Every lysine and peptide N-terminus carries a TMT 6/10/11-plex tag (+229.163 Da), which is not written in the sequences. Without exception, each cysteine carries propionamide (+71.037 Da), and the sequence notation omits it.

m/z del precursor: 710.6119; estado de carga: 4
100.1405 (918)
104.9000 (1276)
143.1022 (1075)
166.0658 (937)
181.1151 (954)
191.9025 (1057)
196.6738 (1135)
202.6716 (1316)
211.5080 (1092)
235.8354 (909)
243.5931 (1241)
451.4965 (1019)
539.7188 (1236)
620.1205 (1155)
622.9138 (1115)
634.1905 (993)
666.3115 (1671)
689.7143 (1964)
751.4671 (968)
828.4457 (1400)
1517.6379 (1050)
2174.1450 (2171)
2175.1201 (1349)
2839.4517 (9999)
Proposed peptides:
* FCDPGKEYRPCDPQLVSER (0.60)
Ions assigned:
2174.1450	y16
666.3115	b3
828.4457	y7

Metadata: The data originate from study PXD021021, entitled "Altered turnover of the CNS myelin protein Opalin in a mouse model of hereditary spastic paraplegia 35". Sample organism: Mus musculus. Sample details: material: brain myelin; mixed conditions: wild type and FA2H knockout at 6, 13 and 17 months. Enzymatic digestion was performed using trypsin. Which instrument? LTQ Orbitrap Velos. Multiply charged fragments may be listed at their singly charged m/z, since the data were charge-deconvoluted.